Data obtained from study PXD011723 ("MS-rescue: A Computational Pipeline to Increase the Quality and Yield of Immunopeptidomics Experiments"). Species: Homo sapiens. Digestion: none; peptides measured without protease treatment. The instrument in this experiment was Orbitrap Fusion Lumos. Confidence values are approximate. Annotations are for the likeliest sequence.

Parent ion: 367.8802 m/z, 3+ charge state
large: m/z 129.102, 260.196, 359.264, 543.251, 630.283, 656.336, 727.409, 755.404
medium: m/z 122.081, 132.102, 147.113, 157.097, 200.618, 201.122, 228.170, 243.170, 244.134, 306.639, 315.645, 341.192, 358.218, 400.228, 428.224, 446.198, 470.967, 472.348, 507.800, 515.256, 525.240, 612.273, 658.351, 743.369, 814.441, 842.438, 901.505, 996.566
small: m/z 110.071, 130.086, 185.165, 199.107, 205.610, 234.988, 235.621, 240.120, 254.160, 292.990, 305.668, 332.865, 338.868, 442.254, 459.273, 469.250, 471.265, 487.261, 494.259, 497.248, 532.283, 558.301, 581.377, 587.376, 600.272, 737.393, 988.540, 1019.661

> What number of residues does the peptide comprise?
Residue count: 10.

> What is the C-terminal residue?
It is leucine or isoleucine (L/I).

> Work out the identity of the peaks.
- y1, 132.10
- y2, 260.20
- y3, 359.26
- y4, 472.35
- y5, 587.38
- y8^2+, 459.27
- y9^2+, 507.80
- y9^3+, 338.87
- b3, 341.19
- b4, 428.22
- b5, 515.26
- b6, 630.28
- b6^2+, 315.65
- b7, 743.37
- b8, 842.44
- y2-NH3, 243.17
- b4-H2O^2+, 205.61
- b5-H2O, 497.25
- b6-H2O, 612.27
- b6-H2O^2+, 306.64
- a2, 157.10
- a4, 400.23
- a5, 487.26
- a8, 814.44
- internal RSSD, 446.20
- internal PRSSD, 543.25
- internal PRSSDL, 656.34

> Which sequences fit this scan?
SPRSSDLVKL (99%)